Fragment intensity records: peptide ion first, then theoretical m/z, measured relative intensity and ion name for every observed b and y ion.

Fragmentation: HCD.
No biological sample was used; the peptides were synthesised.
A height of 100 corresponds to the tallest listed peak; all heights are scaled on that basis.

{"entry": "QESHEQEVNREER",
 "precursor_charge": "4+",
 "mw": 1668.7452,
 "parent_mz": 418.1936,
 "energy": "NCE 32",
 "ions": [[175.119, 44, "y1"], [197.107, 12, "y4^3+"], [295.156, 6, "y4^2+"], [304.162, 52, "y2"], [352.178, 40, "y5^2+"], [401.712, 81, "y6^2+"], [433.204, 14, "y3"], [442.545, 49, "y10^3+"], [466.233, 62, "y7^2+"], [471.555, 37, "y11^3+"], [530.263, 66, "y8^2+"], [594.784, 100, "y9^2+"], [611.242, 19, "b5"], [663.313, 13, "y10^2+"]]}

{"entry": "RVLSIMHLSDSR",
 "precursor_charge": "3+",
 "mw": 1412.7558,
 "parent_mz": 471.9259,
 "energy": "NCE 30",
 "ions": [[175.119, 20, "y1"], [262.151, 100, "y2"], [357.680, 30, "y6^2+"], [377.178, 5, "y3"], [419.242, 38, "b7^2+"], [423.200, 5, "y7^2+"], [456.293, 18, "b4"], [464.210, 50, "y4"], [475.784, 8, "b8^2+"], [519.300, 5, "b9^2+"], [569.377, 45, "b5"], [576.813, 30, "b10^2+"], [577.294, 80, "y5"], [700.417, 88, "b6"], [714.353, 30, "y6"], [837.476, 5, "b7"], [845.393, 5, "y7"]]}

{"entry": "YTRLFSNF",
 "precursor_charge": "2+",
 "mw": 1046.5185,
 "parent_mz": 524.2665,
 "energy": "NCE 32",
 "ions": [[166.086, 85, "y1"], [265.118, 5, "b2"], [280.129, 12, "y2"], [367.161, 3, "y3"], [421.219, 25, "b3"], [534.303, 21, "b4"], [681.372, 50, "b5"], [768.404, 46, "b6"], [783.415, 15, "y6"], [882.447, 100, "b7"]]}